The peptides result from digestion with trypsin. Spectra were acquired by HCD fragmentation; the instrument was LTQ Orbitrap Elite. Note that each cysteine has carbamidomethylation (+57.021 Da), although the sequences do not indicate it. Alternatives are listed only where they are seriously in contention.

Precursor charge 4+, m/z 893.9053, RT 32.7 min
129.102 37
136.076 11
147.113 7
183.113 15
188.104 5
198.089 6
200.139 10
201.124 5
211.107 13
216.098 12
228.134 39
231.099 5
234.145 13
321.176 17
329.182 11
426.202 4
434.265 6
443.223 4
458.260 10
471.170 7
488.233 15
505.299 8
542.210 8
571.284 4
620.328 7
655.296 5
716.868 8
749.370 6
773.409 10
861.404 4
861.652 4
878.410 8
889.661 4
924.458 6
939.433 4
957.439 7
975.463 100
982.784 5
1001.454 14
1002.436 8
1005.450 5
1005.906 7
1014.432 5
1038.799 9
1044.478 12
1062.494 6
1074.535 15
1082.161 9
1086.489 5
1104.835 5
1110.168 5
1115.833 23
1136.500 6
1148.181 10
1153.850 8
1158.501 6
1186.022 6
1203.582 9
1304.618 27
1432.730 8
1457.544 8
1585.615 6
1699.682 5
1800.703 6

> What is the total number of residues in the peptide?
It has 31 residues.

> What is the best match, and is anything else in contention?
LNTNQGEYEREDNYGEDIKTEVPEEDALSSK
Est. probability: 99%

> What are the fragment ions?
- 129.102: y1-H2O
- 136.076: immonium Y
- 147.113: y1
- 183.113: internal-LS-H2O
- 188.104: internal-NT-CO
- 198.089: internal-NT-H2O
- 200.139: a2
- 201.124: internal-LS
- 211.107: b2-NH3
- 216.098: internal-NT
- 228.134: b2
- 231.099: internal-TE
- 234.145: y2
- 321.176: y3
- 329.182: b3
- 426.202: b4-NH3
- 434.265: y4
- 443.223: b4
- 458.260: internal-DIKT
- 471.170: internal-PEED
- 488.233: y9^2+
- 505.299: y5
- 542.210: internal-PEEDA
- 571.284: b5
- 620.328: y6
- 655.296: internal-PEEDAL
- 716.868: y13^2+
- 749.370: y7
- 773.409: y14^2+
- 878.410: y8
- 889.661: parent-NH3^4+
- 939.433: y24^3+
- 957.439: y9-H2O
- 975.463: y9
- 1001.454: y26^3+
- 1005.906: b17-NH3^2+
- 1014.432: b17^2+
- 1062.494: y19^2+
- 1074.535: y10
- 1082.161: y28^3+
- 1115.833: y29^3+
- 1153.850: y30^3+
- 1203.582: y11
- 1304.618: y12
- 1432.730: y13

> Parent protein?
Tetratricopeptide repeat protein 14 (TTC14, Q96N46), residues 705 to 735.

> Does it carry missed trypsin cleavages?
Count: 2. Location: after R10 and K19.

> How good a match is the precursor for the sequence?
Error -4.3 ppm vs. calculated m/z 893.9091.

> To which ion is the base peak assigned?
The annotation at m/z 975.463 is y9, which stands for the last 9 residues (PEEDALSSK), charge 1+.